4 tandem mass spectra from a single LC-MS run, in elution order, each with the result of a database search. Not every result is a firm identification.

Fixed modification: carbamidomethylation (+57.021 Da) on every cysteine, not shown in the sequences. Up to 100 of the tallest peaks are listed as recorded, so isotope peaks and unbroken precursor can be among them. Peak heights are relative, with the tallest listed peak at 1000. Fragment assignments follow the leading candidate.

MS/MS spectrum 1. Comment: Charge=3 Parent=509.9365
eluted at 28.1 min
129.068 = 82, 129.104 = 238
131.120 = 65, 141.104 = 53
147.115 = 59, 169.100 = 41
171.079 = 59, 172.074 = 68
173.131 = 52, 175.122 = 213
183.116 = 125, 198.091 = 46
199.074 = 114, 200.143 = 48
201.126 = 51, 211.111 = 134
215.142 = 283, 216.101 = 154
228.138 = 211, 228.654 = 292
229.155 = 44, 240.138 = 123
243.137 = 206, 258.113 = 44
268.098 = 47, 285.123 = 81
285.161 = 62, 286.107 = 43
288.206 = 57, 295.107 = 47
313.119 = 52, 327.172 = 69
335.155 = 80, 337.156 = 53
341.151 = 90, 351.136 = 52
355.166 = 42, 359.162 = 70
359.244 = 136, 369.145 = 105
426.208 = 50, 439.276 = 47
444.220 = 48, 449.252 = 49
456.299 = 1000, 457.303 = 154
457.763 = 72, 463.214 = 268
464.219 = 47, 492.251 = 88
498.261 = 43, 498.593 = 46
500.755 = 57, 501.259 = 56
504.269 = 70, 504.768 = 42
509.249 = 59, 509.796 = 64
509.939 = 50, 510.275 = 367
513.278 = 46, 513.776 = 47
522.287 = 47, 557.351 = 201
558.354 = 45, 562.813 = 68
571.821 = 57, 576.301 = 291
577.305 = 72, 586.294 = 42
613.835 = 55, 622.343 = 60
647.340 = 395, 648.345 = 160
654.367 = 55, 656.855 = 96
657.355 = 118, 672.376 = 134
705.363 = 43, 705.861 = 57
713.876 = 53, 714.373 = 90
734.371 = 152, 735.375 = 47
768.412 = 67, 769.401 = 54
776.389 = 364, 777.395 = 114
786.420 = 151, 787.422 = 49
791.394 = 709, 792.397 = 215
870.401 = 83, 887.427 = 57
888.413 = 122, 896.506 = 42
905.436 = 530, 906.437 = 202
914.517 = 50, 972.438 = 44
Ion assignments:
y1	175.122
y2	288.206
y3	359.244
y4	456.299
y4(2+)	228.654
y5	557.351
y6	672.376
y7	786.420
y8	914.517
y8(2+)	457.763
y9(2+)	522.287
y10(2+)	571.821
y12(2+)	656.855
y13(2+)	713.876
b2	216.101
y4-NH3	439.276
y6-H2O	654.367
y7-H2O	768.412
y7-NH3	769.401
y8-H2O	896.506
y8-NH3(2+)	449.252
y9-H2O(2+)	513.278
y9-NH3(2+)	513.776
y10-H2O(2+)	562.813
y13-NH3(2+)	705.363
b2-H2O	198.091
b2-NH3	199.074
b3-H2O	285.123
b3-NH3	286.107
b4-NH3	369.145
precursor-NH3(3+)	504.269
precursor(3+)	509.939
y4(2+) iso1	229.155
y4 iso1	457.303
y5 iso1	558.354
y12(2+) iso1	657.355
y13-NH3(2+) iso1	705.861
y13(2+) iso1	714.373
y7 iso1	787.422
Suggested sequence: TNST[Dehydrated]VEKNDTPAIR
Conf.: possible, 40%
Next best: TNS[Dehydrated]TVEKNDTPAIR - unlikely, 30%; TNSTVE[Dehydrated]KNDTPAIR - unlikely, 15%
Organism: Brochothrix thermosphacta

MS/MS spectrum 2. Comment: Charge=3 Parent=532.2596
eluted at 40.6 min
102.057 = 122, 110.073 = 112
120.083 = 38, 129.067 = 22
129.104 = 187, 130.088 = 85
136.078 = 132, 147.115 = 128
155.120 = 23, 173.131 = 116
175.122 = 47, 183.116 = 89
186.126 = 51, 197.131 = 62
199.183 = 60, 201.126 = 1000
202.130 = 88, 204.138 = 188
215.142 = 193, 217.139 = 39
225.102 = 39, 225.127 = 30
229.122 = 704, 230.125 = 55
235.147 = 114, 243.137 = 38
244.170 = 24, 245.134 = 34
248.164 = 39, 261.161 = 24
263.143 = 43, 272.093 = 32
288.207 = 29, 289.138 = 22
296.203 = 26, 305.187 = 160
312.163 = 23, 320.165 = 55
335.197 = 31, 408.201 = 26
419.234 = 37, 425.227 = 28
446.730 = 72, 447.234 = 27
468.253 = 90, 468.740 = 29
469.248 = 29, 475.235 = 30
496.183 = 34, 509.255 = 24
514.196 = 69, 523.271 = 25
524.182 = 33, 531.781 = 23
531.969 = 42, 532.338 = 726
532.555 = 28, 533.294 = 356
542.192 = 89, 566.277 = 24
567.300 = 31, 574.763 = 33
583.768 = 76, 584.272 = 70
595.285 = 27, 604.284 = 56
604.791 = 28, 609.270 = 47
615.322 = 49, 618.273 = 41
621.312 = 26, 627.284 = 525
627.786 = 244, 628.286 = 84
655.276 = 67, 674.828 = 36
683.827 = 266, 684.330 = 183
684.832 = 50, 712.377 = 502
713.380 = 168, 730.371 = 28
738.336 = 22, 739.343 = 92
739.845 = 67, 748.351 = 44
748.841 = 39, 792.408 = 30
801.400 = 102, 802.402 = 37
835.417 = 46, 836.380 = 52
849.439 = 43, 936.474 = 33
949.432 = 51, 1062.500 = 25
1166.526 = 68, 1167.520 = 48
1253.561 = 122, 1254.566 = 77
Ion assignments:
y1	147.115
y2	204.138
y3	305.187
y4	468.253
y5	615.322
y6	712.377
y7	849.439
y7(2+)	425.227
y8	936.474
y8(2+)	468.740
y10	1166.526
y10(2+)	583.768
y11	1253.561
y11(2+)	627.284
y12(2+)	683.827
y13(2+)	748.351
b2	229.122
y1-H2O	129.104
y1-NH3	130.088
y2-H2O	186.126
y10-H2O(2+)	574.763
y11-H2O(2+)	618.273
y12-H2O(2+)	674.828
y13-H2O(2+)	739.343
a2	201.126
internal EI-CO	215.142
internal SH	225.102
internal EI-H2O	225.127
internal EI	243.137
internal PF	245.134
internal PFY	408.201
imm. E	102.057
imm. H	110.073
imm. F	120.083
imm. Y	136.078
a2 iso1	202.130
b2 iso1	230.125
y10(2+) iso1	584.272
y11(2+) iso1	627.786
y11(2+) iso2	628.286
y12(2+) iso1	684.330
y12(2+) iso2	684.832
y6 iso1	713.380
y13-H2O(2+) iso1	739.845
y10 iso1	1167.520
y11 iso1	1254.566
Suggested sequence: VEISS[Formyl]DSHPFYTGK
Conf.: likely, 75%
Next best: VEISSDS[Formyl]HPFYTGK - unlikely, 10%; something else - unlikely, 15%
Organism: Brochothrix thermosphacta

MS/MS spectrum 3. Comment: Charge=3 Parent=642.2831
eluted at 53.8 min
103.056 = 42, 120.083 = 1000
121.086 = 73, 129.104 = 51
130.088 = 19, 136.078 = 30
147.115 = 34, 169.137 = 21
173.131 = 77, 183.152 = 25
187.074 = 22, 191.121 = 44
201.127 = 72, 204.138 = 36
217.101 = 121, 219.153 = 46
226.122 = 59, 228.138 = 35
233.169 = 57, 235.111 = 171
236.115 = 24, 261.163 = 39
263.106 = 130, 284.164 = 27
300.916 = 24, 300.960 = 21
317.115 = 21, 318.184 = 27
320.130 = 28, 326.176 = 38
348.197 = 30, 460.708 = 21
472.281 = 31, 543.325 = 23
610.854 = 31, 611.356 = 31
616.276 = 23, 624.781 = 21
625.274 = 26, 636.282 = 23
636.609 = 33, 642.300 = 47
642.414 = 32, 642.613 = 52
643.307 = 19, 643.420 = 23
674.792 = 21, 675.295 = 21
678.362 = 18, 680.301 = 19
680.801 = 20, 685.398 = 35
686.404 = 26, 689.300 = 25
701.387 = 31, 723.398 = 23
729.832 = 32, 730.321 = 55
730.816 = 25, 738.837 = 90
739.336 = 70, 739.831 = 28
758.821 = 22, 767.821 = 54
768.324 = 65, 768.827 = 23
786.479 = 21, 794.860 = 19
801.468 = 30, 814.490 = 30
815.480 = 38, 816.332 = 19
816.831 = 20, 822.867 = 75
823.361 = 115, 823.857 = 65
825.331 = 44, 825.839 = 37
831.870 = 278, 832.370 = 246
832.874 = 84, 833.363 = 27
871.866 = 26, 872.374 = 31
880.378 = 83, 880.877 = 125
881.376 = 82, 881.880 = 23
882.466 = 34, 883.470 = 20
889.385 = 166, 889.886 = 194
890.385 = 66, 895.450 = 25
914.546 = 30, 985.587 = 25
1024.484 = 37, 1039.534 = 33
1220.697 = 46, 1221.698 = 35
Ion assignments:
y1	147.115
y2	204.138
y3	318.184
y6	678.362
y8	882.466
y11(2+)	624.781
y12(2+)	689.300
y13(2+)	738.837
y15(2+)	831.870
y16(2+)	889.385
b2	263.106
b3	320.130
y1-H2O	129.104
y1-NH3	130.088
y12-H2O(2+)	680.301
y13-H2O(2+)	729.832
y13-NH3(2+)	730.321
y15-H2O(2+)	822.867
y15-NH3(2+)	823.361
y16-H2O(2+)	880.378
y16-NH3(2+)	880.877
a2	235.111
precursor-H2O(3+)	636.282
precursor-NH3(3+)	636.609
internal GE	187.074
imm. F	120.083
imm. F iso1	121.086
a2 iso1	236.115
y12-H2O(2+) iso1	680.801
y13-NH3(2+) iso1	730.816
y13(2+) iso1	739.336
y15-NH3(2+) iso1	823.857
y15(2+) iso1	832.370
y15(2+) iso2	832.874
y16-NH3(2+) iso1	881.376
y16-NH3(2+) iso2	881.880
y8 iso1	883.470
y16(2+) iso1	889.886
y16(2+) iso2	890.385
Suggested sequence: FDGEVEVNDGFFNVNGK plus a calcium ion in place of two protons (+37.947 Da), site not determined
Conf.: probable, 90%

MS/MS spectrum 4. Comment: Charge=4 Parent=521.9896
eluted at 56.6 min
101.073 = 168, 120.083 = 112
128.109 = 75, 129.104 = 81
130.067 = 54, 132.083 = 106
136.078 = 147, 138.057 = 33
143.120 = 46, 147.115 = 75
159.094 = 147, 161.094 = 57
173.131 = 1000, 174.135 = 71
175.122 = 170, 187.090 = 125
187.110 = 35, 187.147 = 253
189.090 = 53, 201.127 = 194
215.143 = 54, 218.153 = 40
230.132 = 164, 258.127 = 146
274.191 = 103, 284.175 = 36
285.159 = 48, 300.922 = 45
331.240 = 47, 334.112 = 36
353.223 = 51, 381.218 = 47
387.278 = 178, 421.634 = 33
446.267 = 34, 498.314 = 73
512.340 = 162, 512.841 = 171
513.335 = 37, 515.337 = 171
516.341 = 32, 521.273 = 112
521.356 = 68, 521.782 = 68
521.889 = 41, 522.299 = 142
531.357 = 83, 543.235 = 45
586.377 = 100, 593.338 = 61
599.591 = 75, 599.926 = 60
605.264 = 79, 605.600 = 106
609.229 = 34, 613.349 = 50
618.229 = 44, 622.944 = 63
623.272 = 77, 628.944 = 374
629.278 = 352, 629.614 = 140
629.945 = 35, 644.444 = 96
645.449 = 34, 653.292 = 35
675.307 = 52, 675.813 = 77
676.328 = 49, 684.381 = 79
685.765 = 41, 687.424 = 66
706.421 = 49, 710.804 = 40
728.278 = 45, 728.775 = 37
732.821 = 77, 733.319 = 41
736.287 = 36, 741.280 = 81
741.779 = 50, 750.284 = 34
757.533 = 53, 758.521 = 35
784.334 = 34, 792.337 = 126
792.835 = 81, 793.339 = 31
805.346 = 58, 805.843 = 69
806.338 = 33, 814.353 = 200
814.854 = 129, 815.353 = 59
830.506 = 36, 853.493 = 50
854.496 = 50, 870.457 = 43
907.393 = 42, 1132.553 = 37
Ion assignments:
y1	175.122
y2	274.191
y3	387.278
y4	515.337
y5	586.377
y6	687.424
y11(2+)	675.307
y12(2+)	732.821
y13(2+)	814.353
y14(2+)	907.393
b2	201.127
y4-NH3	498.314
y13-H2O(2+)	805.346
y13-NH3(2+)	805.843
a2	173.131
imm. Q	101.073
imm. Y	136.078
imm. W	159.094
a2 iso1	174.135
y4 iso1	516.341
y11(2+) iso1	675.813
y12(2+) iso1	733.319
y13-NH3(2+) iso1	806.338
y13(2+) iso1	814.854
y13(2+) iso2	815.353
Suggested sequence: TVAWYDNEMSYTAQLVR and a calcium ion in place of two protons (+37.947 Da), position not fixed by the fragments
Conf.: probable, 90%

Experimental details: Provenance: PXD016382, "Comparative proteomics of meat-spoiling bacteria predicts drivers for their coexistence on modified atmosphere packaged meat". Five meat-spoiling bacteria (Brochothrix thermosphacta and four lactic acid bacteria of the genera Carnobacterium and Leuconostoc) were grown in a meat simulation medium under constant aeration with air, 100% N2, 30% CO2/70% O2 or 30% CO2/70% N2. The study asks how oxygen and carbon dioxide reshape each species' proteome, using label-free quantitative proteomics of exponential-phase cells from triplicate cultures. Recorded for this sample: material: bacterial cells; medium: meat simulation medium; time: exponential growth phase. Peptides were generated by digestion with trypsin. Note that the data were acquired on Q Exactive HF-X with HCD fragmentation.